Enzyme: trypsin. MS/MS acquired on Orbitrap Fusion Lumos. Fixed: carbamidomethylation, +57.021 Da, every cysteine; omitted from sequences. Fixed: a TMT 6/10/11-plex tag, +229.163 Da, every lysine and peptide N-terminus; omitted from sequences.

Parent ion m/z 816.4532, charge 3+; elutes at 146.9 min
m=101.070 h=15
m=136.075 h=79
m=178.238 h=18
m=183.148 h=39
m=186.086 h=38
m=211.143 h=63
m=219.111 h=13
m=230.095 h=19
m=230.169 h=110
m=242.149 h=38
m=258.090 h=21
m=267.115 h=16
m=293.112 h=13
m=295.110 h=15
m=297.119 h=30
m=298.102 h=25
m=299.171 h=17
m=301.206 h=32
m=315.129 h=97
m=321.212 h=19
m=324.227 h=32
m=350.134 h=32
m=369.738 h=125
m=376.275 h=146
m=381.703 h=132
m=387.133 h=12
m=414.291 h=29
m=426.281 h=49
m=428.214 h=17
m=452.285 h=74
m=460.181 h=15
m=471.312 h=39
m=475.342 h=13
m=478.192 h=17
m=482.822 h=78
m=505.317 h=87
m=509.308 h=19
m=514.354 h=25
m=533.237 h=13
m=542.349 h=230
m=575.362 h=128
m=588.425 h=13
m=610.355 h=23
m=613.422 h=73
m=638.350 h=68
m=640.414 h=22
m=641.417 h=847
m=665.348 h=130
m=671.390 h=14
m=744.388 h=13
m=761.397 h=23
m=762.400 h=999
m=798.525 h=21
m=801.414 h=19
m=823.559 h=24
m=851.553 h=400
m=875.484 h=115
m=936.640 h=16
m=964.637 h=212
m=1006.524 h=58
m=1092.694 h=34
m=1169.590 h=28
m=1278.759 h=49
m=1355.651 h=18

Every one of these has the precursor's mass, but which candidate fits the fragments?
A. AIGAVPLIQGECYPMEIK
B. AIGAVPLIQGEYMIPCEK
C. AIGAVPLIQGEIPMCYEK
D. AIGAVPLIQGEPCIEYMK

AIGAVPLIQGEYMIPCEK, listed as B. b and y ion matches: 12 for A, 18 for B, 13 for C and 12 for D.

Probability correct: 99%
Peak annotations: 762.40 -> y4; 641.42 -> b5; 851.55 -> b7; 542.35 -> b4; 964.64 -> b8; 376.28 -> y1; 381.70 -> y4++; 665.35 -> y3; 875.48 -> y5; 230.17 -> tag ion; 315.13 -> internal-QGE; 505.32 -> y2; 136.08 -> Y immonium; 452.29 -> internal-PLIQ; 613.42 -> a5; 638.35 -> internal-PLIQGE; 211.14 -> internal-PL; 1006.52 -> y6; 1278.76 -> b11; 183.15 -> internal-PL-CO; 471.31 -> b3; 186.09 -> internal-QG; 242.15 -> internal-IQ; 1092.69 -> b9; 301.21 -> b1; 350.13 -> internal-GEY; 324.23 -> internal-PLI; 297.12 -> internal-QGE-H2O; 414.29 -> b2; 1169.59 -> y7; 514.35 -> a4; 823.56 -> a7; 258.09 -> internal-PC; 509.31 -> internal-PLIQG; 230.10 -> internal-PC-CO; 1355.65 -> y9; 428.21 -> internal-IQGE; 299.17 -> internal-IQG; 478.19 -> internal-QGEY; 267.12 -> internal-YM-CO; 936.64 -> a8; 295.11 -> internal-YM; 101.07 -> Q immonium; 293.11 -> internal-EY; 744.39 -> y4-H2O; 387.13 -> internal-PCE